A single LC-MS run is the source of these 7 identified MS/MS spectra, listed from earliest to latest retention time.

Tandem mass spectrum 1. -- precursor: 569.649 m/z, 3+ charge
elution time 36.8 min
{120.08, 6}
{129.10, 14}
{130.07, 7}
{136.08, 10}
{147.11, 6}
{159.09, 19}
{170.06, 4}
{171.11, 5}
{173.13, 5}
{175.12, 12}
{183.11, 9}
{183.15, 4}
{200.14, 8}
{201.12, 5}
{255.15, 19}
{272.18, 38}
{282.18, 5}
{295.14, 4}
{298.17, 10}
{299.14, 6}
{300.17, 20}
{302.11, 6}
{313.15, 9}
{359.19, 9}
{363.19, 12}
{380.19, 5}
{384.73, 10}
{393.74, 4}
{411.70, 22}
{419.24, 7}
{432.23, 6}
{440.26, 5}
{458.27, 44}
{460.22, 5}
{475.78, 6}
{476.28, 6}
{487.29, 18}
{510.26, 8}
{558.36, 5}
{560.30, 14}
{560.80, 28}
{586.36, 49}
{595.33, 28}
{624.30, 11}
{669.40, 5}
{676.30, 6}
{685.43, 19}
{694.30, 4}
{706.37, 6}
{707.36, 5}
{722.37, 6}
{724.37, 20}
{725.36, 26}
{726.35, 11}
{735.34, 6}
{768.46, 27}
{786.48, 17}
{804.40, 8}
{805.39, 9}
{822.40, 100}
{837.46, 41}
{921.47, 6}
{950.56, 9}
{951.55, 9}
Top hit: KVTSAVVTVPTNFSEK
Reliability: 99%
Competing matches: none
Calculated mass: 1705.9251 Da
Taxon: Gibberella zeae
Observed mass: 1705.925 Da
Assigned peaks: 822.40 [y7], 586.36 [b6], 768.46 [b8-H2O], 411.70 [y7++], 685.43 [b7], 487.29 [b5], 786.48 [b8], 129.10 [y1-H2O], 363.19 [y3], 624.30 [y5], 384.73 [b8-H2O++], 359.19 [int(VTSA)], 313.15 [int(PTN)], 510.26 [y4], 804.40 [y7-H2O], 147.11 [y1], 676.30 [int(PTNFSE)], 921.47 [y8], 120.08 [imm F], 558.36 [a6], 460.22 [int(PTNF)], 295.14 [int(PTN-H2O)], 393.74 [b8++]

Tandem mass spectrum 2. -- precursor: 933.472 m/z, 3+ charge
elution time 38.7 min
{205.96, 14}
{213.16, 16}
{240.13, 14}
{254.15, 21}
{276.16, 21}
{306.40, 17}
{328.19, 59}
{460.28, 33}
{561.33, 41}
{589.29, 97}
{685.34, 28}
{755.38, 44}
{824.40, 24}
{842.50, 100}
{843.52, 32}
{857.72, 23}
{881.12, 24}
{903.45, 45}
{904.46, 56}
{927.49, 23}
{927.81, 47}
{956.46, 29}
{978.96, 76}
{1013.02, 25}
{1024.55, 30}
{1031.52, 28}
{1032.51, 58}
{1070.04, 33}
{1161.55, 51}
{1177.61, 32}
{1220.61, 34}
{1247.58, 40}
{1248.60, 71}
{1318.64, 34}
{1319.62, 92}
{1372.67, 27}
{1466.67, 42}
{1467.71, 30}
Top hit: ASLSSSQLLHQHHTGAGEDPLATALEK
Reliability: 90%
Competing matches: none
Calculated mass: 2797.3995 Da
Taxon: Gibberella zeae
Observed mass: 2797.394 Da
Assigned peaks: 842.50 [y8], 978.96 [b19++], 1161.55 [b23-NH3++], 927.81 [prec-NH3+++], 755.38 [y15++], 561.33 [y5], 1220.61 [y23++], 460.28 [y4], 1024.55 [b10], 956.46 [y18++], 1372.67 [y14], 1013.02 [y19++], 927.49 [prec-H2O+++], 276.16 [y2], 254.15 [b3-H2O]

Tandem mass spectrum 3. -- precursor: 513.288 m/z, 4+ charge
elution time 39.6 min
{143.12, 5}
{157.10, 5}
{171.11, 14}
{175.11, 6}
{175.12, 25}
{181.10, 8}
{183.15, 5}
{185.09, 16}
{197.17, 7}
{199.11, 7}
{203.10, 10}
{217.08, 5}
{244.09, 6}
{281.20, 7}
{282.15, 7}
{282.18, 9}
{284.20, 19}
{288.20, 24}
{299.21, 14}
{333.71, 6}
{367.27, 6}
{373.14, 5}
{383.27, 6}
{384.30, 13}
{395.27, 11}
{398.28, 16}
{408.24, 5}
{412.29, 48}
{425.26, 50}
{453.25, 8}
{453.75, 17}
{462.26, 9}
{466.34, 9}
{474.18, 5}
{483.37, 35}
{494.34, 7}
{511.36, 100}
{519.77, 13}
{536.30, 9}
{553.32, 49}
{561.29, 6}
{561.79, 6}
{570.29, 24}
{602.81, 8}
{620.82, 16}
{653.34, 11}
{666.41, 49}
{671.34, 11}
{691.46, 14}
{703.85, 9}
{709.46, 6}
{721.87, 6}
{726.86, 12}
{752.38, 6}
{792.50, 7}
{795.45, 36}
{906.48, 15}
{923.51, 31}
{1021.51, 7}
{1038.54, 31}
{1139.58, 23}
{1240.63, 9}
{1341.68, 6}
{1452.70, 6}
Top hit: KGLLVPTTTTDQELQHLR
Reliability: 99%
Competing matches: none
Calculated mass: 2049.1219 Da
Taxon: Gibberella zeae
Observed mass: 2049.123 Da
Assigned peaks: 511.36 [b5], 425.26 [y3], 553.32 [y4], 666.41 [y5], 412.29 [b4], 795.45 [y6], 483.37 [a5], 923.51 [y7], 1038.54 [y8], 175.12 [y1], 288.20 [y2], 570.29 [y9++], 1139.58 [y9], 284.20 [int(GLL)], 453.75 [y7-NH3++], 620.82 [y10++], 185.09 [int(TT-H2O)], 906.48 [y7-NH3], 171.11 [int(GL)], 299.21 [b3], 691.46 [b7-H2O], 384.30 [a4], 519.77 [y8++], 671.34 [y11++], 395.27 [b4-NH3], 203.10 [int(TT)], 536.30 [y4-NH3], 462.26 [y7++], 282.18 [b3-NH3], 1240.63 [y10], 181.10 [int(PT-H2O)], 453.25 [y7-H2O++], 199.11 [int(PT)], 281.20 [b3-H2O], 792.50 [b8-H2O], 1021.51 [y8-NH3], 494.34 [b5-NH3], 721.87 [y12++], 244.09 [int(DQ)], 383.27 [int(GLLV)], 709.46 [b7], 561.79 [y9-NH3++], 175.11 [int(TT-CO)], 333.71 [y5++], 1341.68 [y11], 561.29 [y9-H2O++], 408.24 [y3-NH3], 143.12 [int(GL-CO)], 373.14 [int(DQE)], 474.18 [int(TDQE)], 217.08 [int(TD)]

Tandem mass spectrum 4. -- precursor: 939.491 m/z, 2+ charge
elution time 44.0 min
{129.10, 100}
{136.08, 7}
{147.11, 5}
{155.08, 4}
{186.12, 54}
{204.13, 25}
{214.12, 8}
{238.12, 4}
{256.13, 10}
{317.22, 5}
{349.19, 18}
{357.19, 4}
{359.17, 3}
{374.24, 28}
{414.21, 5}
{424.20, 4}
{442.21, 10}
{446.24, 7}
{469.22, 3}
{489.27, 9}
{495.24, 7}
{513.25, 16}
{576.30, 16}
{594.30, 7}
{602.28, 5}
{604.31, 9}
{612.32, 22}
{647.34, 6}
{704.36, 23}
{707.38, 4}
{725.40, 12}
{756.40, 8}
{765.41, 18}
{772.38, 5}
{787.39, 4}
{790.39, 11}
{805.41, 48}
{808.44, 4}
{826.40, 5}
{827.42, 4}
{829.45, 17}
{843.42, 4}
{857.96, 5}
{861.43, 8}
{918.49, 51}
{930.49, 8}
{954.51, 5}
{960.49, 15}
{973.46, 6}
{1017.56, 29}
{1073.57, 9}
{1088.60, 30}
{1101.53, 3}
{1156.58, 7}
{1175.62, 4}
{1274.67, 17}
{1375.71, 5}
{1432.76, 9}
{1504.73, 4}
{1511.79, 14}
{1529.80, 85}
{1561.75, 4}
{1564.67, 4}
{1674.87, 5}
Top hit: YGKPGTWAVITGASDGLGK
Reliability: 99%
Competing matches: none
Calculated mass: 1876.9683 Da
Taxon: Gibberella zeae
Observed mass: 1876.967 Da
Assigned peaks: 129.10 [y1-H2O], 1529.80 [y16], 186.12 [y2-H2O], 918.49 [y10], 805.41 [y9], 1088.60 [y12], 1017.56 [y11], 374.24 [y4], 204.13 [y2], 704.36 [y8], 612.32 [int(PGTWAV)], 765.41 [y16++], 349.19 [b3], 829.45 [y17++], 1274.67 [y13], 513.25 [int(PGTWA)], 576.30 [y6], 960.49 [b9], 1511.79 [y16-H2O], 790.39 [b7], 256.13 [int(PGT)], 442.21 [int(PGTW)], 1432.76 [y15], 489.27 [y5], 604.31 [b6], 1073.57 [b10], 930.49 [prec-H2O++], 756.40 [y16-H2O++], 861.43 [b8], 446.24 [b4], 136.08 [imm Y], 647.34 [y7], 772.38 [b7-H2O], 1674.87 [b17], 147.11 [y1], 857.96 [y18++], 1375.71 [y14], 317.22 [y3], 238.12 [int(PGT-H2O)], 843.42 [b8-H2O], 1504.73 [b15], 1561.75 [b16], 787.39 [y9-H2O], 155.08 [int(PG)], 357.19 [int(WAV)], 359.17 [int(TWA)]

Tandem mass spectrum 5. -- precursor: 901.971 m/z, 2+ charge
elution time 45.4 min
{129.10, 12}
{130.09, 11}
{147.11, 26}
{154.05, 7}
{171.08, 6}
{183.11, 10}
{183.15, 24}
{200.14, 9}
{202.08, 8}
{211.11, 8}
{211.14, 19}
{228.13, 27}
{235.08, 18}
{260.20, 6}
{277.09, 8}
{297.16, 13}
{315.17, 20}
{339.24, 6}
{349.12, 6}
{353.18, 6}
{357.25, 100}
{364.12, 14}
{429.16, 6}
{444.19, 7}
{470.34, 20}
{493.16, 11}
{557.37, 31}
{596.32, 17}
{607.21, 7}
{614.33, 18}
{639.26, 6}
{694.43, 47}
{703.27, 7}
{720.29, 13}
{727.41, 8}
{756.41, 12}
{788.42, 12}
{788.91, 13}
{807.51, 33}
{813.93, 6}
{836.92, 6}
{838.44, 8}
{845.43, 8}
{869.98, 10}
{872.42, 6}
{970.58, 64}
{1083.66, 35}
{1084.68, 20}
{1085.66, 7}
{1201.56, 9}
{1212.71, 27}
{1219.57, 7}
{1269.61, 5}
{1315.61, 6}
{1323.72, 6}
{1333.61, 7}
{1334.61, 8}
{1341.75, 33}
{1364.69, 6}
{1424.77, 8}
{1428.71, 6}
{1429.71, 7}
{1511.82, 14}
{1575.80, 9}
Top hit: INSM[Oxidation]EEIYLHSLPIK
Reliability: 99%
Competing matches: none
Calculated mass: 1801.9284 Da
Taxon: Gibberella zeae
Observed mass: 1801.927 Da
Assigned peaks: 357.25 [y3], 970.58 [y8], 694.43 [y6], 1083.66 [y9], 807.51 [y7], 1341.75 [y11], 557.37 [y5], 228.13 [b2], 1212.71 [y10], 147.11 [y1], 183.15 [int(LP-CO)], 315.17 [b3], 470.34 [y4], 211.14 [int(LP)], 235.08 [int(SM[Oxidation])], 1511.82 [y13-CH4SO], 364.12 [int(SM[Oxidation]E)], 720.29 [b6], 297.16 [b3-H2O], 756.41 [y13-CH4SO++], 129.10 [y1-H2O], 788.42 [y13++], 130.09 [y1-NH3], 493.16 [int(SM[Oxidation]EE)], 869.98 [prec-CH4SO++], 1575.80 [y13], 200.14 [a2], 277.09 [int(M[Oxidation]E)], 845.43 [y14++], 1334.61 [b11 iso1], 1424.77 [y12-CH4SO], 202.08 [int(NS)], 211.11 [b2-NH3], 703.27 [b6-NH3], 444.19 [b4-H2O], 1333.61 [b11], 260.20 [y2], 349.12 [int(NSM[Oxidation])], 1315.61 [b11-H2O], 339.24 [y3-H2O], 836.92 [y14-NH3++], 1269.61 [b11-CH4SO]

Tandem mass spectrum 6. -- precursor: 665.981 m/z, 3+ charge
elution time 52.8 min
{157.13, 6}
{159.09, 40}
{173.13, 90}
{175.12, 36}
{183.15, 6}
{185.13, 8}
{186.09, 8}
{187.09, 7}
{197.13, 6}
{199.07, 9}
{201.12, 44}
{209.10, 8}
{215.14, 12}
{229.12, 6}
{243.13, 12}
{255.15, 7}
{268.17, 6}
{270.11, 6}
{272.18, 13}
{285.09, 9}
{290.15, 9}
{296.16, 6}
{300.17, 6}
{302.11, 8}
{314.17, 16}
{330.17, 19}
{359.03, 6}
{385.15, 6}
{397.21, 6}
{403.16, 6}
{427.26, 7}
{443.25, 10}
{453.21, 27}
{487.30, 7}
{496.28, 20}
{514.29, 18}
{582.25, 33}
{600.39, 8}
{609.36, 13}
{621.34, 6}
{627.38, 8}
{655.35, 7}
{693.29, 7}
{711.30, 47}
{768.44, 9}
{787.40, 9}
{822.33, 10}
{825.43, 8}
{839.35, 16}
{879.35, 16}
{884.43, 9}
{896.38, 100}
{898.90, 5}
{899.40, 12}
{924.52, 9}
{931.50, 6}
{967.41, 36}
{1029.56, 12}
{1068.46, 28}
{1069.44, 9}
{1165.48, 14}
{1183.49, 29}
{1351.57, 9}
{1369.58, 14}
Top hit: TVELALWDTAGQEEYDR
Reliability: 99%
Competing matches: none
Calculated mass: 1994.9222 Da
Taxon: Gibberella zeae
Observed mass: 1994.921 Da
Assigned peaks: 896.38 [y7], 173.13 [a2], 711.30 [y5], 201.12 [b2], 159.09 [imm W], 967.41 [y8], 175.12 [y1], 582.25 [y4], 1183.49 [y10], 1068.46 [y9], 453.21 [y3], 496.28 [b5-H2O], 330.17 [b3], 514.29 [b5], 839.35 [y6], 314.17 [int(ELA)], 879.35 [y7-NH3], 1165.48 [y10-H2O], 1369.58 [y11], 272.18 [int(LW-CO)], 609.36 [b6-H2O], 215.14 [int(EL-CO)], 243.13 [int(EL)], 443.25 [b4], 822.33 [y6-NH3], 290.15 [y2], 1351.57 [y11-H2O], 627.38 [b6], 185.13 [int(LA)], 302.11 [int(WD)], 186.09 [int(GQ)], 693.29 [y5-H2O], 427.26 [int(ELAL)], 300.17 [int(LW)], 229.12 [int(VE)], 157.13 [int(LA-CO)], 385.15 [int(WDT-H2O)], 296.16 [int(ELA-H2O)], 403.16 [int(WDT)]

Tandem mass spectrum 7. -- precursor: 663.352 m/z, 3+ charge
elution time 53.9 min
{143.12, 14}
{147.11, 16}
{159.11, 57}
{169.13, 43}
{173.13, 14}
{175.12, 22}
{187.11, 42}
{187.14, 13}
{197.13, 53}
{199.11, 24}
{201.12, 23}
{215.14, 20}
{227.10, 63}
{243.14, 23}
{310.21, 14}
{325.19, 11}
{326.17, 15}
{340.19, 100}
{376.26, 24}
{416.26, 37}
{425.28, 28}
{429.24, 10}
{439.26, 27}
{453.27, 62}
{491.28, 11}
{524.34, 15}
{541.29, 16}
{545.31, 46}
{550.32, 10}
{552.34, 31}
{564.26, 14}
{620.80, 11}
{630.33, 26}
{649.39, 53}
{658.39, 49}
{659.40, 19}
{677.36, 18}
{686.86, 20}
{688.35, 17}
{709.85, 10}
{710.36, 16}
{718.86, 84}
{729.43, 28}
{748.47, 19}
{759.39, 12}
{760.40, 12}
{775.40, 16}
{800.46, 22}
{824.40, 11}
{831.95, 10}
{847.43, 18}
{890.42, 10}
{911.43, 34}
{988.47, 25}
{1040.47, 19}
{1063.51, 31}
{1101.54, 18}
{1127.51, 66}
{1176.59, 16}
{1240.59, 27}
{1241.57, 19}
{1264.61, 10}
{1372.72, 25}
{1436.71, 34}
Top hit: VPELIPVISESM[Oxidation]WDTKK
Reliability: 99%
Competing matches: none
Calculated mass: 1987.0336 Da
Taxon: Gibberella zeae
Observed mass: 1987.034 Da
Assigned peaks: 340.19 [int(PEL)], 718.86 [y12++], 1127.51 [y9], 453.27 [int(PELI)], 197.13 [b2], 649.39 [b6], 169.13 [a2], 1436.71 [y12], 911.43 [y7], 1063.51 [y9-CH4SO], 552.34 [b5], 1240.59 [y10], 439.26 [b4], 630.33 [y16+++], 1372.72 [y12-CH4SO], 376.26 [y3], 686.86 [y12-CH4SO++], 1040.47 [y8], 748.47 [b7], 677.36 [y5], 847.43 [y7-CH4SO], 1176.59 [y10-CH4SO], 710.36 [y12-H2O++ iso1], 775.40 [y13++], 147.11 [y1], 326.17 [b3], 524.34 [a5], 310.21 [int(IPV)], 564.26 [y9++], 760.40 [y6-CH4SO], 620.80 [y10++], 824.40 [y6], 491.28 [y4], 550.32 [int(PELIP)], 709.85 [y12-H2O++], 831.95 [y14++], 429.24 [int(VISE)]
Probably mixed in: GLTALGDVYINDAFGTAHR, 3+, precursor 664.33. Ions: 175.12 [y1], 541.29 [y5], 688.35 [y6], 759.39 [y7], 988.47 [y9], 1101.54 [y10], 1264.61 [y11]

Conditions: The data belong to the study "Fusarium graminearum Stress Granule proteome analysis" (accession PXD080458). The sample was taken from Fusarium graminearum. The sample: extract: stress granule-enriched fraction. The peptides come from proteins digested with trypsin. Instrument of acquisition: Q Exactive.